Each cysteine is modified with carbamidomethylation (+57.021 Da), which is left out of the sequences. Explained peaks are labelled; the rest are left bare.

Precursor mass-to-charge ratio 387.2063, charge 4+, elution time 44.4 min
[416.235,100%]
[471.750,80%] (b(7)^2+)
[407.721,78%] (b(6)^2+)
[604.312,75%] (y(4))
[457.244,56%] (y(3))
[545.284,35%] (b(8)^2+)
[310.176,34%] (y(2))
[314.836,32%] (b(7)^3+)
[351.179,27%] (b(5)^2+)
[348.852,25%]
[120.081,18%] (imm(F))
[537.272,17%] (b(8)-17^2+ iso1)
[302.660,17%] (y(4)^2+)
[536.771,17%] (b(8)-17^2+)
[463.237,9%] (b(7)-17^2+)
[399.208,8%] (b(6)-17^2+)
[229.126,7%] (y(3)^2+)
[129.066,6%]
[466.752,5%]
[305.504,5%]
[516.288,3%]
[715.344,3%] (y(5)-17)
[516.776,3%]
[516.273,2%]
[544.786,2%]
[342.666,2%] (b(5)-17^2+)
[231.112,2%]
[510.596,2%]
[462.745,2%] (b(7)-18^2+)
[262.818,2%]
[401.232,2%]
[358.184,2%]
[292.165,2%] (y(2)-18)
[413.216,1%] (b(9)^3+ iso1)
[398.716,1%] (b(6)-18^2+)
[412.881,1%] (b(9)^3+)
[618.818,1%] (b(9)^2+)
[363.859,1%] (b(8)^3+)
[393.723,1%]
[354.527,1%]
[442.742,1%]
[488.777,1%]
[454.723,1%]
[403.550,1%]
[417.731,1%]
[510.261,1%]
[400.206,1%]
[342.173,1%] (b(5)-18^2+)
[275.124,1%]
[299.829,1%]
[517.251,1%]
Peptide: RKQQCLQFFYK
Confidence: 0.99
PTMs: only the fixed ones
Formula: C71H108N20O17S
Theoretical neutral mass: 1544.7922 Da
Precursor mass error: +2.5 ppm
Cleavages seen: 5 of 10
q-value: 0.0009
Protein's organism: Mus musculus
Measured neutral mass: 1544.796 Da
Stretches of unproven order: R1-C5, Y10-K11

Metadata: Source organism: Mus musculus. Urine exosomes isolated by differential ultracentrifugation, DTT-treated, urea-denatured, reduced, alkylated, trypsin digested, C18 cleanup; nano-HPLC coupled to LTQ XL Orbitrap, CID top3, label-free quantitation, triplicate runs. Experimental condition: genotype: humanized sickle cell disease (Townes); material: urinary exosomes. Cleavage enzyme: trypsin. Fragmentation by CID.